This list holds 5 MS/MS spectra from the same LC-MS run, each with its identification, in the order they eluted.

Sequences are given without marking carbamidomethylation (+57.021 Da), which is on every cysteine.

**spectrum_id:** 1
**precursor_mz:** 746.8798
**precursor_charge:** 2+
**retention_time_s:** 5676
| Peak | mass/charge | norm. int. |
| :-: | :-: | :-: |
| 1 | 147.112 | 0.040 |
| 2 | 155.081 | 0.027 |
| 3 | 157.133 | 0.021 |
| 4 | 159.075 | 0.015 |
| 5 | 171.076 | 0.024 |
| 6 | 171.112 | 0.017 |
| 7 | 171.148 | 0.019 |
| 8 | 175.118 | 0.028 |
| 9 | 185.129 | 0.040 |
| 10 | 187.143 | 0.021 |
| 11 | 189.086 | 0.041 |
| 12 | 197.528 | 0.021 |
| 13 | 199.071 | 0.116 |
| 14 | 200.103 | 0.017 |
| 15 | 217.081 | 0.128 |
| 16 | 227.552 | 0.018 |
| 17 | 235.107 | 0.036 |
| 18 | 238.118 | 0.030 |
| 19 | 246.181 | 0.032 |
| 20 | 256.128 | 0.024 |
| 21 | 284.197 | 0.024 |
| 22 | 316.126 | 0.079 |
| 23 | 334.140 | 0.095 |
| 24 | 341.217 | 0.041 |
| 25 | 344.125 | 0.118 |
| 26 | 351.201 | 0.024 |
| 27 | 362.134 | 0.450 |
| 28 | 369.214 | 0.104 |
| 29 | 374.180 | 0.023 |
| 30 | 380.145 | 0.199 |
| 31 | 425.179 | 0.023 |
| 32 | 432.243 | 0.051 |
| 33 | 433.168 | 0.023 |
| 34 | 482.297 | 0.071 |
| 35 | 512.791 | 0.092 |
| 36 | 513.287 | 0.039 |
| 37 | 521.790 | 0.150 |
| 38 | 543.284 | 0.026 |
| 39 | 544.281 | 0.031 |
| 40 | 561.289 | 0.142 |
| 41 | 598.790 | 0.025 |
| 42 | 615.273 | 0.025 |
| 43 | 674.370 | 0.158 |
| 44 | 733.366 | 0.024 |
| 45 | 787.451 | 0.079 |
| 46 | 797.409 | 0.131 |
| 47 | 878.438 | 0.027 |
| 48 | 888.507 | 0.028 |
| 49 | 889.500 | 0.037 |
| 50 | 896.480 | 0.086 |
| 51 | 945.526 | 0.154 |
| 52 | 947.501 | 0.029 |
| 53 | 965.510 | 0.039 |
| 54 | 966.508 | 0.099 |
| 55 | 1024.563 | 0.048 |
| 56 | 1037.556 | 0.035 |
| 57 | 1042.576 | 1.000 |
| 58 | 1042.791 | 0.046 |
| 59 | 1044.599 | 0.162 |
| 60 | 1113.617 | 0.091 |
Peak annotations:
* 147.112 = y1 +K
* 246.181 = y2 +V
* 432.243 = y4 +GE
* 561.289 = y5 +E
* 674.370 = y6 +I
* 787.451 = y7 +I
* 888.507 = y8 +T
* 945.526 = y9 +G
* 1042.576 = y10 +P
* 521.790 = y10^2
* 1113.617 = y11 +A
* 217.081 = b2 +ES
* 380.145 = b3 +Y
* 543.284 = y5-H2O
* 1024.563 = y10-H2O
* 512.791 = y10-H2O^2
* 513.287 = y10-NH3^2
* 199.071 = b2-H2O
* 362.134 = b3-H2O
* 433.168 = b4-H2O
* 189.086 = a2
* 155.081 = int. PG
* 159.075 = int. GT
* 235.107 = int. YA
* 238.118 = int. PGT-H2O
* 256.128 = int. PGT
* 369.214 = int. PGTI
* 482.297 = int. PGTII
Peptide matches: {"ESYAPGTIIEGEVK": "firm, 99%"}
PTMs: none; Precursor mass error: -0.4 ppm; Explained intensity: 70%; Bond coverage: 11 of 13

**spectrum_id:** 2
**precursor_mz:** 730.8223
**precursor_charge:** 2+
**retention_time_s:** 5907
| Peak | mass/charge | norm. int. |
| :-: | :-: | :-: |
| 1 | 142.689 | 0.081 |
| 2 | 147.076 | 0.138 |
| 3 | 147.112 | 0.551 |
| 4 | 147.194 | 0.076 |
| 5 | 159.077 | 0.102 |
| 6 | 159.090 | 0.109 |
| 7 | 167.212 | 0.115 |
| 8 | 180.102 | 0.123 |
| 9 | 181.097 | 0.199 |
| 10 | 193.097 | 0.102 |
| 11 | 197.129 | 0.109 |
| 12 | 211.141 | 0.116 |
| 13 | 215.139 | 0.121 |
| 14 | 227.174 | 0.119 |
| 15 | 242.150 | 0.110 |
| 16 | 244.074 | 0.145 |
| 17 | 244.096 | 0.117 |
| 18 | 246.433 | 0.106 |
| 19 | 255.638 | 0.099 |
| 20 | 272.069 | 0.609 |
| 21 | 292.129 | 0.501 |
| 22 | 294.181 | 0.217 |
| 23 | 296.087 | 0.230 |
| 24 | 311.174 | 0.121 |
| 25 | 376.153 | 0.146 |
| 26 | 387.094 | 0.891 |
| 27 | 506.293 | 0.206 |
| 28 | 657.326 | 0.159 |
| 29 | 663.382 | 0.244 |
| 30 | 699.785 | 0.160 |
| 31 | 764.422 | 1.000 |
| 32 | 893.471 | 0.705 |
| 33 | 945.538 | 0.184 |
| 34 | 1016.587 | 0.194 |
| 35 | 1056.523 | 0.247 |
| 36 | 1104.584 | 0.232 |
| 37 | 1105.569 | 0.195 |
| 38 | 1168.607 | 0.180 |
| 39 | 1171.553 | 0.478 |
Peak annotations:
* 147.112 = y1 +K
* 294.181 = y2 +F
* 663.382 = y6
* 764.422 = y7 +T
* 893.471 = y8 +E
* 1056.523 = y9 +Y
* 1171.553 = y10 +D
* 272.069 = b2-H2O
* 387.094 = b3-H2O
Peptide matches: {"ECDYETANALFK": "firm, 99%"}
PTMs: only the fixed ones; Precursor mass error: +0.8 ppm; Explained intensity: 52%; Bond coverage: 7 of 11

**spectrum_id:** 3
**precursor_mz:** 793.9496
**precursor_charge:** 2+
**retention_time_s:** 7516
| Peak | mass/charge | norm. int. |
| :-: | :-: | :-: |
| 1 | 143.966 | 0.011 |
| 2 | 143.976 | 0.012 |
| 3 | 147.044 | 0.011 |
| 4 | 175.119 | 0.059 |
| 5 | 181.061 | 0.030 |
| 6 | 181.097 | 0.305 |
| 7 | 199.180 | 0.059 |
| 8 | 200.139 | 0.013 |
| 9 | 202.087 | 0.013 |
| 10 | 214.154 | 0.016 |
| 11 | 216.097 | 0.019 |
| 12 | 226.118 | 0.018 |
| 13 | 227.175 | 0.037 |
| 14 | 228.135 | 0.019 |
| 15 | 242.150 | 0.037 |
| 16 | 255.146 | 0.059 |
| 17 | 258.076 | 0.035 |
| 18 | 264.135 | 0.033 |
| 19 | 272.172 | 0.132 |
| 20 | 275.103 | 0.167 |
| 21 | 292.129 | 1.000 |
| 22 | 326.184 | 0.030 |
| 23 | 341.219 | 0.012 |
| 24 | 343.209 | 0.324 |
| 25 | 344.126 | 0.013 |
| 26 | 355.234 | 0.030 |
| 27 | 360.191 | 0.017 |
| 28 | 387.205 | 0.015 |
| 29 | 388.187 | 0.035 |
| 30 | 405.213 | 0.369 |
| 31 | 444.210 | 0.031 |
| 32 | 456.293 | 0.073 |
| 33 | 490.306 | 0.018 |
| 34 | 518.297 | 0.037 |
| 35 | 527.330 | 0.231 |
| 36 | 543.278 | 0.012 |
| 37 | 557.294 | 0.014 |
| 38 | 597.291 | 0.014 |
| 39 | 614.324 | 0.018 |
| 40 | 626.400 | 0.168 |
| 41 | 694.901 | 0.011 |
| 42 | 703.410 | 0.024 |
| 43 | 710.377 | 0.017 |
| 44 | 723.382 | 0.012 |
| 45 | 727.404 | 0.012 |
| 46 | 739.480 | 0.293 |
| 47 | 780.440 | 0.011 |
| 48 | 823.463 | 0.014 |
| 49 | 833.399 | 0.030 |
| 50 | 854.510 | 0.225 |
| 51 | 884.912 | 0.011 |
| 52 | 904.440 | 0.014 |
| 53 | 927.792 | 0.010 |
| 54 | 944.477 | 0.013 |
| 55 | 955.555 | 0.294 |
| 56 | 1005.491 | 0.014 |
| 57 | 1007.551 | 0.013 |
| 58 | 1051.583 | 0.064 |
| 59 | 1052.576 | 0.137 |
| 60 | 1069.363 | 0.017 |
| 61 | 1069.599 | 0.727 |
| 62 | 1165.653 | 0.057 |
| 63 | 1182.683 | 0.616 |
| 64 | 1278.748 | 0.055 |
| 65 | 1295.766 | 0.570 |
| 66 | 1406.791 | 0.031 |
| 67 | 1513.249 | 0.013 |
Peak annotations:
* 175.119 = y1 +R
* 272.172 = y2 +P
* 343.209 = y3 +A
* 456.293 = y4 +I
* 527.330 = y5 +A
* 626.400 = y6 +V
* 739.480 = y7 +L
* 854.510 = y8 +D
* 955.555 = y9 +T
* 1069.599 = y10 +N
* 1182.683 = y11 +L
* 1295.766 = y12 +L
* 292.129 = b2 +YQ
* 405.213 = b3 +L
* 518.297 = b4 +L
* 255.146 = y2-NH3
* 326.184 = y3-NH3
* 1051.583 = y10-H2O
* 1052.576 = y10-NH3
* 1165.653 = y11-NH3
* 1278.748 = y12-NH3
* 1406.791 = y13-NH3
* 703.410 = y13-H2O^2
* 275.103 = b2-NH3
* 387.205 = b3-H2O
* 388.187 = b3-NH3
* 614.324 = b5-H2O
* 944.477 = b8-NH3
* 264.135 = a2
* 490.306 = a4
* 199.180 = int. LL-CO
* 200.139 = int. LN-CO
* 214.154 = int. QL-CO
* 216.097 = int. NT
* 227.175 = int. LL
* 228.135 = int. LN
* 242.150 = int. QL
* 341.219 = int. LLN
* 355.234 = int. QLL
* 444.210 = int. LNTD
Peptide matches: {"YQLLNTDLVAIAPR": "firm, 99%"}
PTMs: none; Precursor mass error: +1.2 ppm; Explained intensity: 90%; Bond coverage: 12 of 13

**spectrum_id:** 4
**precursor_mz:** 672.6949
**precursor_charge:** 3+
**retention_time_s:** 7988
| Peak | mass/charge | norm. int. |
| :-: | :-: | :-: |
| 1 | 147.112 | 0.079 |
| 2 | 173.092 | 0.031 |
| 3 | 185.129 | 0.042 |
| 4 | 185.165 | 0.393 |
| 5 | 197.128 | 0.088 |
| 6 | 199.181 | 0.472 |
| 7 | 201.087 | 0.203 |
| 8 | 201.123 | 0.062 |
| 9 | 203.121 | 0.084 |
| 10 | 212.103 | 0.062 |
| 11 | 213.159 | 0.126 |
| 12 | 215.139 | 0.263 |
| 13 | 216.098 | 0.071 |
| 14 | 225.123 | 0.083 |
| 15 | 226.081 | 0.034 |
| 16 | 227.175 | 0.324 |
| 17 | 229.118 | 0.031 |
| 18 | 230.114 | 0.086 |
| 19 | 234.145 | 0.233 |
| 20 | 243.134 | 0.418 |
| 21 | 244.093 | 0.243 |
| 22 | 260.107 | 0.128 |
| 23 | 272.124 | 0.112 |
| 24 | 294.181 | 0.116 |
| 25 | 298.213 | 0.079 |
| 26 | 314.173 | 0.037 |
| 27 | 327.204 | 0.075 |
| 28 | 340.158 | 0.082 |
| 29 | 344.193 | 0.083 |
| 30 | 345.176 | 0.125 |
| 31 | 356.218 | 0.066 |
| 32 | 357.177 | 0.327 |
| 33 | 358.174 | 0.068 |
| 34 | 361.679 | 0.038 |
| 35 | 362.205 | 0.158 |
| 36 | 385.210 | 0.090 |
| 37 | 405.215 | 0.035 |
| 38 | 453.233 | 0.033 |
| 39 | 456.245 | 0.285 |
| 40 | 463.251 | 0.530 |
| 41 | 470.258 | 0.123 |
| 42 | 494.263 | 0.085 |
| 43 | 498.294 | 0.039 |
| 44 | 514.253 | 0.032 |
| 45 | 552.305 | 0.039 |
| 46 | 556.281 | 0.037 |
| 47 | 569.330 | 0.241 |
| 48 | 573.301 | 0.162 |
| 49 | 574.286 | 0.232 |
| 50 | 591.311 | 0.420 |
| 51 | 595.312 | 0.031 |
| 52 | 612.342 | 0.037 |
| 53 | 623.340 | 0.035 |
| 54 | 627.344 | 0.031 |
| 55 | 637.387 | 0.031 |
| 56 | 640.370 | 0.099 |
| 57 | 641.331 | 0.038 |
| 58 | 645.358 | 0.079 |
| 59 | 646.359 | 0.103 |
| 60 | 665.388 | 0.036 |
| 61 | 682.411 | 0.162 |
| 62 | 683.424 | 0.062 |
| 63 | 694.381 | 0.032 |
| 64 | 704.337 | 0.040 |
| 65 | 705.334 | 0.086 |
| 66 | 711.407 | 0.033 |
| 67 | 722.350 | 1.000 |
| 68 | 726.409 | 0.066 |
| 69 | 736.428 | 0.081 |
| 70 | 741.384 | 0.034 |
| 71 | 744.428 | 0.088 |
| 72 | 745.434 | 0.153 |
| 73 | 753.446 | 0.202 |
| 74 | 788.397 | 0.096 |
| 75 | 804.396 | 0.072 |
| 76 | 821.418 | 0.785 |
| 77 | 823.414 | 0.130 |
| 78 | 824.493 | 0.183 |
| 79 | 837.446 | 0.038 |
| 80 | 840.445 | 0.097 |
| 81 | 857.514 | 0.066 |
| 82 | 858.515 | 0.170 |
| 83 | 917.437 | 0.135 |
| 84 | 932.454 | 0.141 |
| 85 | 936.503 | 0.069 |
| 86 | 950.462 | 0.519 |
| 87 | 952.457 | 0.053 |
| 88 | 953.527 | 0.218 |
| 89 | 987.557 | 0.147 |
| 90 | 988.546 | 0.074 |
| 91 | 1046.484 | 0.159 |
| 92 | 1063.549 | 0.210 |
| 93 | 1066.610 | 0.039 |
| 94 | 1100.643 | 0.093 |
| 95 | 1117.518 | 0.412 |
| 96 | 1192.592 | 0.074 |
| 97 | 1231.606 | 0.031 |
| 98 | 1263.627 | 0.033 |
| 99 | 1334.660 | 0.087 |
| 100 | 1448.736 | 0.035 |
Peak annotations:
* 147.112 = y1 +K
* 234.145 = y2 +S
* 362.205 = y3 +Q
* 463.251 = y4 +T
* 591.311 = y5 +Q
* 722.350 = y6 +M
* 361.679 = y6^2
* 821.418 = y7 +V
* 950.462 = y8 +E
* 1063.549 = y9 +L
* 1192.592 = y10 +E
* 1263.627 = y11 +A
* 1334.660 = y12 +A
* 213.159 = b2 +LV
* 327.204 = b3 +N
* 456.245 = b4 +E
* 569.330 = b5 +I
* 682.411 = b6 +L
* 753.446 = b7 +A
* 824.493 = b8 +A
* 953.527 = b9 +E
* 1066.610 = b10 +L
* 344.193 = y3-H2O
* 345.176 = y3-NH3
* 173.092 = y3-NH3^2
* 573.301 = y5-H2O
* 574.286 = y5-NH3
* 704.337 = y6-H2O
* 804.396 = y7-NH3
* 932.454 = y8-H2O
* 552.305 = b5-NH3
* 665.388 = b6-NH3
* 736.428 = b7-NH3
* 936.503 = b9-NH3
* 185.165 = a2
* 185.129 = int. LA
* 199.181 = int. IL-CO
* 201.087 = int. AE
* 201.123 = int. EV-CO
* 212.103 = int. QT-H2O
* 215.139 = int. EI-CO
* 216.098 = int. QS
* 225.123 = int. EI-H2O
* 226.081 = int. NE-H2O
* 227.175 = int. IL
* 229.118 = int. EV
* 230.114 = int. QT
* 243.134 = int. EI
* 244.093 = int. NE
* 260.107 = int. MQ
* 272.124 = int. AAE
* 298.213 = int. ILA
* 314.173 = int. AEL
* 356.218 = int. EIL
* 357.177 = int. NEI
* 358.174 = int. QTQ
* 385.210 = int. LAAE
* 470.258 = int. NEIL
Peptide matches: {"LVNEILAAELEVMQTQSK": "firm, 99%"}
PTMs: none; Precursor mass error: +1.0 ppm; Explained intensity: 76%; Bond coverage: 16 of 17

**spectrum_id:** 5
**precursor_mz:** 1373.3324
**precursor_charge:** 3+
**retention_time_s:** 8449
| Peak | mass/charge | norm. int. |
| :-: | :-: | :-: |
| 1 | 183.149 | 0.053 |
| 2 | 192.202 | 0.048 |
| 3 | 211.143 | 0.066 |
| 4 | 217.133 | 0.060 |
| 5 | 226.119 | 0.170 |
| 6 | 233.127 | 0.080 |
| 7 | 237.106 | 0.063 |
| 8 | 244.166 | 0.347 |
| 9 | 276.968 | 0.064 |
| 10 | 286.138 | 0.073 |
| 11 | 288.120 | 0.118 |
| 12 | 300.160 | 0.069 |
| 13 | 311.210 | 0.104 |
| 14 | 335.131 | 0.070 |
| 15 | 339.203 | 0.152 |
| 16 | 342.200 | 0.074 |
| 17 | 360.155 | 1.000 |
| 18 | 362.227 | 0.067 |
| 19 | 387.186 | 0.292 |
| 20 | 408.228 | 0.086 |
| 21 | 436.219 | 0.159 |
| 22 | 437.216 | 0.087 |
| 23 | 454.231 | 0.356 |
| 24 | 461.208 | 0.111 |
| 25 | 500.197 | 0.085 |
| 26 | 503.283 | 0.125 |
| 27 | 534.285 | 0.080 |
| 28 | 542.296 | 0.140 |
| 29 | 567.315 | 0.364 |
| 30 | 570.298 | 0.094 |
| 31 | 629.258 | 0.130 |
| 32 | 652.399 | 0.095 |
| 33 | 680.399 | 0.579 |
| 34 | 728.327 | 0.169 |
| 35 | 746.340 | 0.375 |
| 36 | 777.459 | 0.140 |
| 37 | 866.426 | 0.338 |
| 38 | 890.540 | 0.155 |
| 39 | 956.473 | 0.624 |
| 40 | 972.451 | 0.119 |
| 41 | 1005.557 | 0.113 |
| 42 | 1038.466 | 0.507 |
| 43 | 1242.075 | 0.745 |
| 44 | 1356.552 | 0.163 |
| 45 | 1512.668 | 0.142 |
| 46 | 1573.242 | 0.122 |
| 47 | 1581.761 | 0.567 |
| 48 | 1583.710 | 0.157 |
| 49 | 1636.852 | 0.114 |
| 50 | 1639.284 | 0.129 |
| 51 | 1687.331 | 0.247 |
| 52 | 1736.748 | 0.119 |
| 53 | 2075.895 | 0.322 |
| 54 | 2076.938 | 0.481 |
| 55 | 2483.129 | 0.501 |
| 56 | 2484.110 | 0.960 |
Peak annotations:
* 244.166 = y2 +PK
* 503.283 = y5 +TGT
* 866.426 = y8 +SFE
* 1038.466 = y10 +GD
* 1356.552 = y13 +CGT
* 728.327 = y14^2 +V
* 1512.668 = y15 +G
* 1736.748 = y17 +SH
* 2075.895 = y20 +PEL
* 2483.129 = y23 +PYF
* 1242.075 = y23^2
* 1581.761 = y30^2
* 286.138 = b3 +VGE
* 387.186 = b4 +T
* 746.340 = b7 +PFD
* 956.473 = b9 +PL
* 1573.242 = y30-NH3^2
* 183.149 = int. PL-CO
* 211.143 = int. PL
* 226.119 = int. PGA
* 288.120 = int. GET
* 339.203 = int. LPGA
* 360.155 = int. PFD
* 454.231 = int. PGAID
* 567.315 = int. PGAIDL
Peptide matches: {"VGETPFDPLPGAIDLIPYFPELSHGVCGTGDSFETGTPK": "good, 90%"}
PTMs: only the fixed ones; Precursor mass error: +2.1 ppm; Explained intensity: 61%; Bond coverage: 14 of 38

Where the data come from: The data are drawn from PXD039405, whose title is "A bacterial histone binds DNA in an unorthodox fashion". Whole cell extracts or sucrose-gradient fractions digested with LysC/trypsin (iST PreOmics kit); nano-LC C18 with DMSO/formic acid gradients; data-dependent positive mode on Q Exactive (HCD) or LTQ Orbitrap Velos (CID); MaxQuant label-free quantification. Sample conditions: organism: Bdellovibrio bacteriovorus; material: cells; extract: whole cell extract; method: Q Exactive, HCD, 120 min gradient. Enzyme used for proteolysis: trypsin. MS2 fragmentation method: HCD.